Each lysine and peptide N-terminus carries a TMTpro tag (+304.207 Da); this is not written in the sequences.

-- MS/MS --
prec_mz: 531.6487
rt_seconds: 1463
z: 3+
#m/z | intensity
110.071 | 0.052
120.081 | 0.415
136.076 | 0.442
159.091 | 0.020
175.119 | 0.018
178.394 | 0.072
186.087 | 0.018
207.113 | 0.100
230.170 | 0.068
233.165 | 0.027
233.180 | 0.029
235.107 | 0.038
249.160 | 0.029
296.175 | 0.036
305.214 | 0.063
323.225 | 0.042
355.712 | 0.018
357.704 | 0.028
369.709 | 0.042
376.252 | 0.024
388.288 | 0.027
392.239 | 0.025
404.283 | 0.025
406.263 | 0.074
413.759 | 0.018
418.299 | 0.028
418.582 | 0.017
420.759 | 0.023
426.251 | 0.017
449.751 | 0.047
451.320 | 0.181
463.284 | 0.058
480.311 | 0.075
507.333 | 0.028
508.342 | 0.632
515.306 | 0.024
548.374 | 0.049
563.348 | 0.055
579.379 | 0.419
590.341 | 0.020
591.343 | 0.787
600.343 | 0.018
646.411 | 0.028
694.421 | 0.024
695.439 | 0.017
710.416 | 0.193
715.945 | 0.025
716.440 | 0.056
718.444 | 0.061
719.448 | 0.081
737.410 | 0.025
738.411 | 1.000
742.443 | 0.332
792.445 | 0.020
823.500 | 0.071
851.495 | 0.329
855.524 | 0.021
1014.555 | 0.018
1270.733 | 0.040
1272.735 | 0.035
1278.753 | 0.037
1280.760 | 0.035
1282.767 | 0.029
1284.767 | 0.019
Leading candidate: TGQFIYAGK [near certain]
Modified residues: only the fixed ones; Calculated monoisotopic mass: 1591.9219 Da; Precursor mass error: +1.5 ppm; Matched intensity: 78%; Backbone bonds with an ion: 8 of 8; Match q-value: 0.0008; Peptide ends: one end was not made by the enzyme
Ions assigned: 451.320 y1 | 508.342 y2 | 579.379 y3 | 742.443 y4 | 855.524 y5 | 406.263 b1 | 463.284 b2 | 591.343 b3 | 738.411 b4 | 851.495 b5 | 1014.555 b6 | 563.348 a3 | 710.416 a4 | 823.500 a5 | 186.087 int GQ | 207.113 int YA-CO | 235.107 int YA | 120.081 F immonium | 136.076 Y immonium | 305.214 cleaved tag

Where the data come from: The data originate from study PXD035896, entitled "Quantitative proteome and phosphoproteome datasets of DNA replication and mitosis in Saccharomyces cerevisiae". The sample derives from Saccharomyces cerevisiae. Experimental condition: strain: W303; material: cells; genotype: wild type; medium: YEPD (yeast extract, peptone, glucose); method: TMT isobaric labelling. The proteins had been digested by trypsin. Peptide fragmentation: HCD.